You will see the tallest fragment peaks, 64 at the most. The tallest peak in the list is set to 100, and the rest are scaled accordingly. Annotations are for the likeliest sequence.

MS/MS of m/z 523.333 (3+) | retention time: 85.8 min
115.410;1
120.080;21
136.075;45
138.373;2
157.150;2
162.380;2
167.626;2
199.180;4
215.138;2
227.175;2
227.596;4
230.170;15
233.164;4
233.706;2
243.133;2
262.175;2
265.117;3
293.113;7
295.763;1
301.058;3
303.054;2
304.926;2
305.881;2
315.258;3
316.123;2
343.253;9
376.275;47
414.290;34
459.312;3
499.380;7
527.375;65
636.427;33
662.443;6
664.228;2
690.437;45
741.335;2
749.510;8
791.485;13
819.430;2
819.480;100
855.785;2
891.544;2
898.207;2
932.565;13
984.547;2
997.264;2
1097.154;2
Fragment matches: 376.275 (y1) | 262.175 (y2^2+) | 636.427 (y3) | 749.510 (y4) | 343.253 (b1) | 414.290 (b2) | 527.375 (b3) | 690.437 (b4) | 819.480 (b5) | 932.565 (b6) | 315.258 (a1) | 499.380 (a3) | 662.443 (a4) | 791.485 (a5) | 199.180 (int(LL-CO)) | 215.138 (int(EL-CO)) | 227.175 (int(LL)) | 243.133 (int(EL)) | 265.117 (int(YE-CO)) | 293.113 (int(YE)) | 120.080 (imm F) | 136.075 (imm Y) | 230.170 (cleaved tag)
Likeliest peptide: [TMT6plex]-IAIYELLFK[TMT6plex]
Estimated confidence: confident
Modifications: a TMT 6/10/11-plex tag on the N-terminus and a TMT 6/10/11-plex tag on K9
Molecular formula: C72[13C]8H128N12[15N]2O17
Share of listed intensity explained: 91%
Neutral mass: 1566.977 Da
Residues the ladder does not order: none

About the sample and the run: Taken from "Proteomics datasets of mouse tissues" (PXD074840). The sample was taken from Mus musculus. Tissue lysis in RIPA, acetone precipitation, trypsin digestion, TMT11plex labelling, ZIC-HILIC glycopeptide enrichment; Vanquish Neo nanoLC, Orbitrap Exploris 240, DDA stepped HCD. Conditions of this sample: strain: C57BL/6N; sex: male and female mixed in TMT set. The protease here was trypsin. Instrument and fragmentation method: Orbitrap Exploris 240, HCD.